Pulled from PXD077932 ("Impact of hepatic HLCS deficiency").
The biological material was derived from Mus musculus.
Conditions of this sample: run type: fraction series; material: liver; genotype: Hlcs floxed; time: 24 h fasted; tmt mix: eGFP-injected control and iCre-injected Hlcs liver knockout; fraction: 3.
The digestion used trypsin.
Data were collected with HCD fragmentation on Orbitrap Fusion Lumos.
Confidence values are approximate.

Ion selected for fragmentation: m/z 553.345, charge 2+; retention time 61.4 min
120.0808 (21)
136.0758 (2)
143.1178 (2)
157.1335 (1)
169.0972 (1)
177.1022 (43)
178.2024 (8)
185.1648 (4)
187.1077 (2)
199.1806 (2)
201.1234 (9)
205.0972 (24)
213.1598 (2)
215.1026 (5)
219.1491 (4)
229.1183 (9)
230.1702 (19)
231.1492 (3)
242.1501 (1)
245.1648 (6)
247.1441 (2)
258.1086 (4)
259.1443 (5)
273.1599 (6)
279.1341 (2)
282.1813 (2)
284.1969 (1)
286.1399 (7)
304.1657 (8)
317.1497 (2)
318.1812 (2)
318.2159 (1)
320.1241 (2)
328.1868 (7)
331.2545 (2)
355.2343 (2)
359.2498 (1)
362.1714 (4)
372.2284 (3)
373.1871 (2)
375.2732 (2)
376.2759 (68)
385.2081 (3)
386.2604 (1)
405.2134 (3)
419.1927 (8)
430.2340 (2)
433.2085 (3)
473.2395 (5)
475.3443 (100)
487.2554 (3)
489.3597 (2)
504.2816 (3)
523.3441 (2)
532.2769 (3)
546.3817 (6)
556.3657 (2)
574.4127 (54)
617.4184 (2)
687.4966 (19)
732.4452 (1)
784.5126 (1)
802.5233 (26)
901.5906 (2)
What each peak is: 376.2759 = y1 +K[TMT6plex]; 475.3443 = y2 +V; 574.4127 = y3 +V; 687.4966 = y4 +L; 802.5233 = y5 +D; 901.5906 = y6 +V; 205.0972 = b2 +GF; 304.1657 = b3 +V; 419.1927 = b4 +D; 532.2769 = b5 +L; 359.2498 = y1-NH3; 784.5126 = y5-H2O; 177.1022 = a2; 504.2816 = a5; 185.1648 = internal LV-CO; 187.1077 = internal VD-CO; 201.1234 = internal DL-CO; 213.1598 = internal LV; 215.1026 = internal VD; 219.1491 = internal FV-CO; 229.1183 = internal DL; 247.1441 = internal FV; 328.1868 = internal VDL; 362.1714 = internal FVD; 120.0808 = immonium F; 230.1702 = tag ion
What it could be:
* GFVDLVVK[TMT6plex] | 99%
Chemical formula: C50[13C]4H89N10[15N]O13
Explained intensity: 81%
Species: Mus musculus
Neutral mass: 1104.675 Da
Residues the ladder does not order: G1-F2